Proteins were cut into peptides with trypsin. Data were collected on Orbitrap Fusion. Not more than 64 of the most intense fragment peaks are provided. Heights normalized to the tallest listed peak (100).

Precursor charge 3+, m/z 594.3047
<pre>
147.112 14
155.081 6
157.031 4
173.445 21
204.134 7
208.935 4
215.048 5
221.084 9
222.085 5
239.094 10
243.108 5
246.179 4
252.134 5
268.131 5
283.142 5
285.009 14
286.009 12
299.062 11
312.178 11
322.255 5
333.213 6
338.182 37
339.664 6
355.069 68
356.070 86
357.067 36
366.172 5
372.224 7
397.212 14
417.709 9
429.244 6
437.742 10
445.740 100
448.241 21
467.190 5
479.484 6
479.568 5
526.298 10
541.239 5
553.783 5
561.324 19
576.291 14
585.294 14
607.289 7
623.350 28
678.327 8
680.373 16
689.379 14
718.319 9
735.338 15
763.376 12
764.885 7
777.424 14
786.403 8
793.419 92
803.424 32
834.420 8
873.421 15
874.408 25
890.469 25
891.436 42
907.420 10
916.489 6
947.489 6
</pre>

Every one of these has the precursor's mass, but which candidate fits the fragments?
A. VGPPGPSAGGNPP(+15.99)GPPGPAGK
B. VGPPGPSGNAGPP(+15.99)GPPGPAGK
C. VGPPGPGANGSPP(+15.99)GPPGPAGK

B (VGPPGPSGNAGPP(+15.99)GPPGPAGK). Count of matched b and y ions: 13 for A, 16 for B and 13 for C.

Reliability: strong, 90%
Matched peaks:
- 147.11: y1+
- 155.08: int(GP)
- 204.13: y2+
- 243.11: int(GNA)
- 252.13: int(GPP)
- 268.13: int(GPP(+15.99))
- 283.14: int(GPAG)
- 312.18: y7++
- 372.22: y4+
- 397.21: y9++
- 429.24: y5+
- 445.74: y10++
- 526.30: y6+
- 623.35: y7+
- 680.37: y8+
- 763.38: b9+
- 793.42: y9+
- 834.42: b10+
- 873.42: b11-H2O+
- 874.41: b11-NH3+
- 890.47: y10+
- 891.44: b11+
- 947.49: y11+